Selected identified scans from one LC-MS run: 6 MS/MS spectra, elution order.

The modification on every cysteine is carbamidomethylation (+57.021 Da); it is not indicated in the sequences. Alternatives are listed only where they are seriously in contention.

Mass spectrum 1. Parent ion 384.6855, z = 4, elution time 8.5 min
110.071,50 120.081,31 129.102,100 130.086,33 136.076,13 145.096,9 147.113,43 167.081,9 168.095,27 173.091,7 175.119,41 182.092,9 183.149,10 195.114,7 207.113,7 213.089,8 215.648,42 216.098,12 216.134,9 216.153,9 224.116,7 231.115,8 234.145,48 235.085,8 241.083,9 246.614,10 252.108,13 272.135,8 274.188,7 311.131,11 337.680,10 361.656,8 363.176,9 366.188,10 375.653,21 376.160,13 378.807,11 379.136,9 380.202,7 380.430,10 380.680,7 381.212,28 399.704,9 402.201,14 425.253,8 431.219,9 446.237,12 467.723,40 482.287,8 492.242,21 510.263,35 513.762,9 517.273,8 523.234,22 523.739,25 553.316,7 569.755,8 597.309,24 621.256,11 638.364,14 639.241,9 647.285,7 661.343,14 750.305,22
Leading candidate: KNHEEEMKEFSK - 0.99
PTMs: none
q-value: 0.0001
Precursor neutral mass: 1534.713 Da
Fragment ions:
110.071,50[immonium H] 120.081,31[immonium F] 129.102,100[y1-H2O+] 130.086,33[y1-NH3+] 136.076,13[n/a] 145.096,9[n/a] 147.113,43[y1+] 167.081,9[n/a] 168.095,27[n/a] 173.091,7[n/a] 175.119,41[n/a] 182.092,9[b3-NH3++] 183.149,10[n/a] 195.114,7[n/a] 207.113,7[n/a] 213.089,8[n/a] 215.648,42[n/a] 216.098,12[n/a] 216.134,9[y2-H2O+] 216.153,9[n/a] 224.116,7[NH-CO internal] 231.115,8[n/a] 234.145,48[y2+] 235.085,8[n/a] 241.083,9[n/a] 246.614,10[b4-NH3++] 252.108,13[NH internal] 272.135,8[n/a] 274.188,7[n/a] 311.131,11[b5-NH3++] 337.680,10[n/a] 361.656,8[n/a] 363.176,9[b3-NH3+] 366.188,10[n/a] 375.653,21[b6-NH3++] 376.160,13[n/a] 378.807,11[n/a] 379.136,9[n/a] 380.202,7[b3+] 380.430,10[parent-NH3++++] 380.680,7[parent-NH3++++ isotope] 381.212,28[y3+] 399.704,9[n/a] 402.201,14[n/a] 425.253,8[n/a] 431.219,9[n/a] 446.237,12[n/a] 467.723,40[n/a] 482.287,8[n/a] 492.242,21[y4-H2O+] 510.263,35[y4+] 513.762,9[n/a] 517.273,8[n/a] 523.234,22[n/a] 523.739,25[n/a] 553.316,7[n/a] 569.755,8[b9-NH3++] 597.309,24[n/a] 621.256,11[b5-NH3+] 638.364,14[y5+] 639.241,9[n/a] 647.285,7[y10++] 661.343,14[n/a] 750.305,22[b6-NH3+]

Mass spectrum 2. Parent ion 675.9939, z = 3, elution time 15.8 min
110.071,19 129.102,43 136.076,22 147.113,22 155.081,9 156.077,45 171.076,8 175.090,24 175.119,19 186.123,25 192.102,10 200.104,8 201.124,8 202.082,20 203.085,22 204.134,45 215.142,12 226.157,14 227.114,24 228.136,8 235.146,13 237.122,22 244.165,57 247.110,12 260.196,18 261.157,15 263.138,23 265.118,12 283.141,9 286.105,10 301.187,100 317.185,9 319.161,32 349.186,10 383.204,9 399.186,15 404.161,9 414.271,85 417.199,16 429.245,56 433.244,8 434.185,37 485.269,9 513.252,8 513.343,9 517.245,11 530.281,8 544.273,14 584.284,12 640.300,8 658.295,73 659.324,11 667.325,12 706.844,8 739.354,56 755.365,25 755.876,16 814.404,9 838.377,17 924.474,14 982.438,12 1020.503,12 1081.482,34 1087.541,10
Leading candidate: MASNLPSTADSSHQAVPANK - 0.90
PTMs: none
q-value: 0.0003
Precursor neutral mass: 2024.960 Da
Fragment ions:
110.071,19[immonium H] 129.102,43[y1-H2O+] 136.076,22[n/a] 147.113,22[y1+] 155.081,9[n/a] 156.077,45[n/a] 171.076,8[n/a] 175.090,24[a2+] 175.119,19[n/a] 186.123,25[n/a] 192.102,10[n/a] 200.104,8[n/a] 201.124,8[n/a] 202.082,20[n/a] 203.085,22[b2+] 204.134,45[n/a] 215.142,12[n/a] 226.157,14[n/a] 227.114,24[n/a] 228.136,8[n/a] 235.146,13[n/a] 237.122,22[n/a] 244.165,57[n/a] 247.110,12[n/a] 260.196,18[n/a] 261.157,15[y2+] 263.138,23[n/a] 265.118,12[n/a] 283.141,9[n/a] 286.105,10[n/a] 301.187,100[n/a] 317.185,9[n/a] 319.161,32[n/a] 349.186,10[n/a] 383.204,9[n/a] 399.186,15[n/a] 404.161,9[b4+] 414.271,85[n/a] 417.199,16[n/a] 429.245,56[y4+] 433.244,8[n/a] 434.185,37[n/a] 485.269,9[n/a] 513.252,8[n/a] 513.343,9[n/a] 517.245,11[b5+] 530.281,8[n/a] 544.273,14[n/a] 584.284,12[n/a] 640.300,8[n/a] 658.295,73[n/a] 659.324,11[n/a] 667.325,12[n/a] 706.844,8[y14++] 739.354,56[n/a] 755.365,25[y15++] 755.876,16[n/a] 814.404,9[n/a] 838.377,17[n/a] 924.474,14[n/a] 982.438,12[n/a] 1020.503,12[n/a] 1081.482,34[n/a] 1087.541,10[n/a]

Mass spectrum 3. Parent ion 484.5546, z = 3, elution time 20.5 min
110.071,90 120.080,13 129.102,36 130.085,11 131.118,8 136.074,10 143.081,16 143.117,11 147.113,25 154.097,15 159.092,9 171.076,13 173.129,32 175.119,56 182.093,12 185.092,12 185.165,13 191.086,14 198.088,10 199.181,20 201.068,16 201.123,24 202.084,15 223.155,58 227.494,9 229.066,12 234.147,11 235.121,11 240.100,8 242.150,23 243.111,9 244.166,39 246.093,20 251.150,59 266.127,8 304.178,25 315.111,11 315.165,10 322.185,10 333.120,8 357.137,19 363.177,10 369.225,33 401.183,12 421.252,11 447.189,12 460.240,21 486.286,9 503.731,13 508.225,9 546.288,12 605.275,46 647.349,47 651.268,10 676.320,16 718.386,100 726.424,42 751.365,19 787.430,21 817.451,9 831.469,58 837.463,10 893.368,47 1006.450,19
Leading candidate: MNSLLGCAPHQHS - 0.99
PTMs: only the fixed ones
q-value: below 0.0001
Precursor neutral mass: 1450.642 Da
Fragment ions:
110.071,90[immonium H] 120.080,13[n/a] 129.102,36[n/a] 130.085,11[n/a] 131.118,8[n/a] 136.074,10[n/a] 143.081,16[n/a] 143.117,11[n/a] 147.113,25[n/a] 154.097,15[n/a] 159.092,9[n/a] 171.076,13[n/a] 173.129,32[n/a] 175.119,56[n/a] 182.093,12[n/a] 185.092,12[n/a] 185.165,13[n/a] 191.086,14[n/a] 198.088,10[n/a] 199.181,20[n/a] 201.068,16[n/a] 201.123,24[n/a] 202.084,15[n/a] 223.155,58[n/a] 227.494,9[n/a] 229.066,12[b2-NH3+] 234.147,11[n/a] 235.121,11[n/a] 240.100,8[n/a] 242.150,23[n/a] 243.111,9[y2+] 244.166,39[n/a] 246.093,20[b2+] 251.150,59[n/a] 266.127,8[n/a] 304.178,25[n/a] 315.111,11[b3-H2O+] 315.165,10[NSL internal] 322.185,10[n/a] 333.120,8[b3+] 357.137,19[n/a] 363.177,10[PHQ internal] 369.225,33[n/a] 401.183,12[n/a] 421.252,11[n/a] 447.189,12[y8++] 460.240,21[n/a] 486.286,9[n/a] 503.731,13[y9++] 508.225,9[y4+] 546.288,12[n/a] 605.275,46[y5+] 647.349,47[n/a] 651.268,10[n/a] 676.320,16[y6+] 718.386,100[n/a] 726.424,42[n/a] 751.365,19[n/a] 787.430,21[n/a] 817.451,9[n/a] 831.469,58[n/a] 837.463,10[n/a] 893.368,47[y8+] 1006.450,19[y9+]

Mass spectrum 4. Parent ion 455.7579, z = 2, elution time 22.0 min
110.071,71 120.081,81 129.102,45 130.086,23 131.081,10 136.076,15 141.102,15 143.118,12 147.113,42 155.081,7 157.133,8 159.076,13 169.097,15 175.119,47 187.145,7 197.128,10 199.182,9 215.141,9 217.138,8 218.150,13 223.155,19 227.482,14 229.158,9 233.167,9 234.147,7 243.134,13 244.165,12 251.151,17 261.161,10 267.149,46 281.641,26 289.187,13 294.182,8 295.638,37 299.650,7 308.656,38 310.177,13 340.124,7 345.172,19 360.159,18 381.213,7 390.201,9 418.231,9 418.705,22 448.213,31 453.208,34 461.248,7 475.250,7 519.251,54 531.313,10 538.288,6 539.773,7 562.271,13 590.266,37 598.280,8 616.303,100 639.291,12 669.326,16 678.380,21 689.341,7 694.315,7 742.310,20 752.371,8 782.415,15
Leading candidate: KLMDLYK - 0.90
PTMs: none
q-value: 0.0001
Precursor neutral mass: 909.501 Da
Fragment ions:
110.071,71[n/a] 120.081,81[n/a] 129.102,45[y1-H2O+] 130.086,23[y1-NH3+] 131.081,10[n/a] 136.076,15[immonium Y] 141.102,15[n/a] 143.118,12[n/a] 147.113,42[y1+] 155.081,7[n/a] 157.133,8[n/a] 159.076,13[n/a] 169.097,15[n/a] 175.119,47[n/a] 187.145,7[n/a] 197.128,10[n/a] 199.182,9[n/a] 215.141,9[n/a] 217.138,8[n/a] 218.150,13[n/a] 223.155,19[n/a] 227.482,14[n/a] 229.158,9[n/a] 233.167,9[n/a] 234.147,7[n/a] 243.134,13[n/a] 244.165,12[n/a] 251.151,17[n/a] 261.161,10[n/a] 267.149,46[n/a] 281.641,26[n/a] 289.187,13[n/a] 294.182,8[n/a] 295.638,37[n/a] 299.650,7[n/a] 308.656,38[n/a] 310.177,13[y2+] 340.124,7[n/a] 345.172,19[n/a] 360.159,18[n/a] 381.213,7[n/a] 390.201,9[n/a] 418.231,9[n/a] 418.705,22[n/a] 448.213,31[n/a] 453.208,34[n/a] 461.248,7[n/a] 475.250,7[n/a] 519.251,54[n/a] 531.313,10[n/a] 538.288,6[y4+] 539.773,7[n/a] 562.271,13[n/a] 590.266,37[n/a] 598.280,8[n/a] 616.303,100[n/a] 639.291,12[n/a] 669.326,16[y5+] 678.380,21[n/a] 689.341,7[n/a] 694.315,7[n/a] 742.310,20[n/a] 752.371,8[n/a] 782.415,15[y6+]
Further peaks fit a co-eluting peptide: HISDHVFLEAAK (3+, m/z 456.24): y2+ 218.150, b2+ 251.151, y3+ 289.187, y4+ 418.231, b4+ 453.208, y5+ 531.313, b5+ 590.266, y6+ 678.380, b6+ 689.341

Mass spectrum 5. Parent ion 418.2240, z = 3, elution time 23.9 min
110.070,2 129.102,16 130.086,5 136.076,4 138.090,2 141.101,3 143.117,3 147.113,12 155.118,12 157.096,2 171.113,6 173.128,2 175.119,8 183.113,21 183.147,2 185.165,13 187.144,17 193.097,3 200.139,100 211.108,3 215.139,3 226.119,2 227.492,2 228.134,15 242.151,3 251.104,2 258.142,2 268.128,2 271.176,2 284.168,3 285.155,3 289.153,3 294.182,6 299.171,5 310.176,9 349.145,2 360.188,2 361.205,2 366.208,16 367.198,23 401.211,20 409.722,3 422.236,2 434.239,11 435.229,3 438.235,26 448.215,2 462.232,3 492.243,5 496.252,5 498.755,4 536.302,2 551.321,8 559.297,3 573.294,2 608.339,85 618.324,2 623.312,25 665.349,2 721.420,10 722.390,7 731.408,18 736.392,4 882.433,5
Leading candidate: GVTISGLEPDHK - 0.90
PTMs: none
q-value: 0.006
Precursor neutral mass: 1251.650 Da
Fragment ions:
110.070,2[immonium H] 129.102,16[a2+] 130.086,5[y1-NH3+] 136.076,4[n/a] 138.090,2[n/a] 141.101,3[n/a] 143.117,3[n/a] 147.113,12[y1+] 155.118,12[n/a] 157.096,2[b2+] 171.113,6[n/a] 173.128,2[n/a] 175.119,8[n/a] 183.113,21[n/a] 183.147,2[n/a] 185.165,13[n/a] 187.144,17[n/a] 193.097,3[n/a] 200.139,100[n/a] 211.108,3[n/a] 215.139,3[n/a] 226.119,2[n/a] 227.492,2[n/a] 228.134,15[n/a] 242.151,3[n/a] 251.104,2[n/a] 258.142,2[b3+] 268.128,2[n/a] 271.176,2[n/a] 284.168,3[y2+] 285.155,3[n/a] 289.153,3[n/a] 294.182,6[n/a] 299.171,5[n/a] 310.176,9[n/a] 349.145,2[n/a] 360.188,2[n/a] 361.205,2[n/a] 366.208,16[n/a] 367.198,23[n/a] 401.211,20[n/a] 409.722,3[n/a] 422.236,2[n/a] 434.239,11[n/a] 435.229,3[n/a] 438.235,26[n/a] 448.215,2[n/a] 462.232,3[n/a] 492.243,5[n/a] 496.252,5[y4+] 498.755,4[n/a] 536.302,2[n/a] 551.321,8[n/a] 559.297,3[n/a] 573.294,2[n/a] 608.339,85[n/a] 618.324,2[n/a] 623.312,25[n/a] 665.349,2[n/a] 721.420,10[n/a] 722.390,7[n/a] 731.408,18[n/a] 736.392,4[n/a] 882.433,5[y8+]
Further peaks fit a co-eluting peptide: NLGLAGYK (2+, m/z 418.24): b2+ 228.134, b3+ 285.155, y2+ 310.176, y3+ 367.198, y4+ 438.235, y6+ 608.339, y7+ 721.420

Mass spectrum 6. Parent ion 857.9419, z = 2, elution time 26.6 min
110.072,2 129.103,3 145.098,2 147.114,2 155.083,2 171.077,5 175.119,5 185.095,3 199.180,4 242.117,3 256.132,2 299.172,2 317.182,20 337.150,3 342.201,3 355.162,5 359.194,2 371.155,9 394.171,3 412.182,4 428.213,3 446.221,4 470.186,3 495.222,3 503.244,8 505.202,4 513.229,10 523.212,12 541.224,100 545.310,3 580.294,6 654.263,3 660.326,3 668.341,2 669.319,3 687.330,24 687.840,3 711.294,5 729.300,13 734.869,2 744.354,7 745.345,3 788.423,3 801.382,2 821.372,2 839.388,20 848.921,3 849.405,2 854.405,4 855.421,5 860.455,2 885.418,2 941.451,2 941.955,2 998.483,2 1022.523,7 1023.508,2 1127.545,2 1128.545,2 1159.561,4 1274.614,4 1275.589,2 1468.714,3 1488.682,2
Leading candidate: LIDVDHYAKDEVAAR - 0.90
PTMs: none
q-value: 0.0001
Precursor neutral mass: 1713.869 Da
Fragment ions:
110.072,2[immonium H] 129.103,3[n/a] 145.098,2[n/a] 147.114,2[n/a] 155.083,2[n/a] 171.077,5[n/a] 175.119,5[y1+] 185.095,3[n/a] 199.180,4[a2+] 242.117,3[n/a] 256.132,2[n/a] 299.172,2[n/a] 317.182,20[n/a] 337.150,3[n/a] 342.201,3[b3+] 355.162,5[n/a] 359.194,2[n/a] 371.155,9[n/a] 394.171,3[n/a] 412.182,4[n/a] 428.213,3[n/a] 446.221,4[n/a] 470.186,3[n/a] 495.222,3[n/a] 503.244,8[y9-NH3++] 505.202,4[n/a] 513.229,10[n/a] 523.212,12[n/a] 541.224,100[n/a] 545.310,3[y5+] 580.294,6[y10++] 654.263,3[n/a] 660.326,3[y6+] 668.341,2[n/a] 669.319,3[n/a] 687.330,24[n/a] 687.840,3[n/a] 711.294,5[n/a] 729.300,13[n/a] 734.869,2[n/a] 744.354,7[n/a] 745.345,3[n/a] 788.423,3[y7+] 801.382,2[n/a] 821.372,2[n/a] 839.388,20[n/a] 848.921,3[parent-H2O++] 849.405,2[n/a] 854.405,4[n/a] 855.421,5[n/a] 860.455,2[n/a] 885.418,2[n/a] 941.451,2[n/a] 941.955,2[n/a] 998.483,2[n/a] 1022.523,7[y9+] 1023.508,2[n/a] 1127.545,2[n/a] 1128.545,2[n/a] 1159.561,4[n/a] 1274.614,4[y11+] 1275.589,2[n/a] 1468.714,3[n/a] 1488.682,2[y13+]

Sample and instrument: The sample was obtained from Bos taurus. Recorded for this sample: strain: Holstein; material: rumen epithelium. The digestion used trypsin. Acquired on Q Exactive HF with HCD.